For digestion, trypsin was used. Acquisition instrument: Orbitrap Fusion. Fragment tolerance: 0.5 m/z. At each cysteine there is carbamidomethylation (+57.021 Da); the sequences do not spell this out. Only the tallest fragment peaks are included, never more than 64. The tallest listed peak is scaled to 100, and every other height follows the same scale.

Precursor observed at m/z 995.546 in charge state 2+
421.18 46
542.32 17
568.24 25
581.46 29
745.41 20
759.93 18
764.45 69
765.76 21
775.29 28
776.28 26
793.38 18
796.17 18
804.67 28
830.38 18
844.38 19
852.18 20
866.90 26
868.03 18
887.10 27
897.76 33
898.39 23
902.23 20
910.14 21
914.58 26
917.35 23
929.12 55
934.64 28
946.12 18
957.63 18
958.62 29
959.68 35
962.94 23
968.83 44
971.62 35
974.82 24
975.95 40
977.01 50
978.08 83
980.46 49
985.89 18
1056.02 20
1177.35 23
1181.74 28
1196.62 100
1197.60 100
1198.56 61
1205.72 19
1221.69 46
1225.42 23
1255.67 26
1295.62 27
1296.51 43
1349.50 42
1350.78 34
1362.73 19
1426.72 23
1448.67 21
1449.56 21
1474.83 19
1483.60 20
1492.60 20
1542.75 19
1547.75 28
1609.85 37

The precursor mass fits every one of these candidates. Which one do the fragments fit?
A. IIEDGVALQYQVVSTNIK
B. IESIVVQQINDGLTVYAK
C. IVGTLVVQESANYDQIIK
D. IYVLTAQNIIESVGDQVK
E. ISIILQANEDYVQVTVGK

B, peptide IESIVVQQINDGLTVYAK. Ion types: b and y; matched: 1 for A, 11 for B, 0 for C, 1 for D and 0 for E.

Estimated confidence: high
Matched peaks: 980.46 -> y9; 1221.69 -> y11; 1296.51 -> b12; 1349.50 -> y12; 1609.85 -> b15; 897.76 -> b8; 581.46 -> y5; 1547.75 -> y14; 1449.56 -> y13 iso1; 1448.67 -> y13; 542.32 -> b5